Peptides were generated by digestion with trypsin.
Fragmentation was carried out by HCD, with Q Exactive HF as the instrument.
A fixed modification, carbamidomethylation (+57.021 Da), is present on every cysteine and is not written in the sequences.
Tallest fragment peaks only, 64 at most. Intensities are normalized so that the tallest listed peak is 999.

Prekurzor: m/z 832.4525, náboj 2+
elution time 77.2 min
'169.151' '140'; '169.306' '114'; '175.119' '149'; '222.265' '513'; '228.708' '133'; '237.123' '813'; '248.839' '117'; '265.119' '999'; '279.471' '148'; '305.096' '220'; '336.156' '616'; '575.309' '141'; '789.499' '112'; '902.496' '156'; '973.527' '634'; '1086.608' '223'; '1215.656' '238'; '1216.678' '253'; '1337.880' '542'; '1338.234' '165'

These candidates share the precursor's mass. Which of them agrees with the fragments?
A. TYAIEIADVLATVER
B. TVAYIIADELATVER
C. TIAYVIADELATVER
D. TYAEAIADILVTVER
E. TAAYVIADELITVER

Option A, TYAIEIADVLATVER.

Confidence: almost certain, 99%
Matched peaks:
* 175.12 = y1
* 237.12 = a2
* 265.12 = b2
* 336.16 = b3
* 575.31 = y5
* 902.50 = y8
* 973.53 = y9
* 1086.61 = y10
* 1215.66 = y11